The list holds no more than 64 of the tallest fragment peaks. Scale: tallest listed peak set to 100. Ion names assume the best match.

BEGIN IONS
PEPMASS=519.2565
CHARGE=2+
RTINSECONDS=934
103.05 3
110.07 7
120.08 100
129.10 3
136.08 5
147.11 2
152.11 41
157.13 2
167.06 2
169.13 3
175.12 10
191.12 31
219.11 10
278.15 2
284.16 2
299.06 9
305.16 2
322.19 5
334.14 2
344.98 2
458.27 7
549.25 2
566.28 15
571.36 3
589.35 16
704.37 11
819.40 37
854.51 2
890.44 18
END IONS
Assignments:
* 175.12 = y1
* 322.19 = y2
* 589.35 = y4
* 704.37 = y5
* 819.40 = y6
* 890.44 = y7
* 219.11 = b2
* 334.14 = b3
* 305.16 = y2-NH3
* 191.12 = a2
* 120.08 = imm. F
Suggested sequence: FADDAK[Crotonyl]FR
Confidence in the match: very strong
Alternative assignments: -
PTMs: crotonylation on K6
Chemical formula: C48H68N12O14
Calculated mass: 1036.4978 Da
Error: +0.6 ppm
Share of listed intensity explained: 69%
Bonds covered: 6 of 7
Protein: Maltodextrin phosphorylase (malP, P00490)
Taxon: Escherichia coli

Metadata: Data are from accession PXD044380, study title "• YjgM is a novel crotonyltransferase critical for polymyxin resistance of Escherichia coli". Sample species: Escherichia coli. Recorded for this sample: material: whole-cell protein; genotype: wild type; extract: crotonyl-lysine peptide enrichment. Proteins were proteolysed with trypsin. Peptides were fragmented with HCD and the spectra were recorded on Q Exactive.